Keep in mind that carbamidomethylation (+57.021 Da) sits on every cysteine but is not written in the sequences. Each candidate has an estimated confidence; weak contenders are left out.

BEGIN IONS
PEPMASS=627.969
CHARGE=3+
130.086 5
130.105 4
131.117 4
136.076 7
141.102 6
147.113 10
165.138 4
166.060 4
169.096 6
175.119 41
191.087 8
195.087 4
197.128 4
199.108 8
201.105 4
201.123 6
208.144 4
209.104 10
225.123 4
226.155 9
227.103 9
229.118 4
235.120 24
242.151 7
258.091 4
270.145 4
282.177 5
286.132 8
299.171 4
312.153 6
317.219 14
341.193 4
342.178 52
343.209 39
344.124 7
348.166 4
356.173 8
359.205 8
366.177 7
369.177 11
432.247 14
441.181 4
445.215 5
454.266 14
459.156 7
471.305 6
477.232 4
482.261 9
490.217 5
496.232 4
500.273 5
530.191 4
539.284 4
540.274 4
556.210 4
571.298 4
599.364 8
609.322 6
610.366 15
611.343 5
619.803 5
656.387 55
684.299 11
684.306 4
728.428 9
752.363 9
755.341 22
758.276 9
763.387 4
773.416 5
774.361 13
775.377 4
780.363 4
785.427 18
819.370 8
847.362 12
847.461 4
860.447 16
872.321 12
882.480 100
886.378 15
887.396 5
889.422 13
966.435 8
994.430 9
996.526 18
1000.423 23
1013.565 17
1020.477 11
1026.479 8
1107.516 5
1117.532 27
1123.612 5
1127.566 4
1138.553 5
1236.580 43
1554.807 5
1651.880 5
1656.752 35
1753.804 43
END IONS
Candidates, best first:
* KPPMDDAMNPEGQKPAR 99%
Chemical formula: C78H128N24O26S2; Monoisotopic mass: 1880.8873 Da; Intensity explained: 41%; Backbone bonds with an ion: 12 of 16; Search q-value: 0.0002; Measured neutral mass: 1880.885 Da; Order taken from the database: P3-D6, P15-A16
Peak annotations: 175.12 -> y1 | 208.14 -> b2-H2O | 226.16 -> b2 | 343.21 -> y3 | 441.18 -> PPMD internal | 459.16 -> PMDD internal | 471.31 -> y4 | 530.19 -> PMDDA internal | 556.21 -> PPMDD internal | 599.36 -> y5 | 656.39 -> y6 | 684.30 -> b6 | 755.34 -> b7 | 785.43 -> y7 | 882.48 -> y8 | 886.38 -> b8 | 996.53 -> y9 | 1000.42 -> b9 | 1127.57 -> y10 | 1656.75 -> y15 | 1753.80 -> y16

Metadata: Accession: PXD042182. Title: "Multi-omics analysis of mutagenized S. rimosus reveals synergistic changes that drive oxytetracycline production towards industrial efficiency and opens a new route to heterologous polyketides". Derived from Streptomyces rimosus subsp. rimosus. Experimental condition: material: cells. Peptides were produced with trypsin as the protease. Instrument of acquisition: Q Exactive HF. Fragment peaks have been charge-reduced to 1+ wherever their charge could be determined.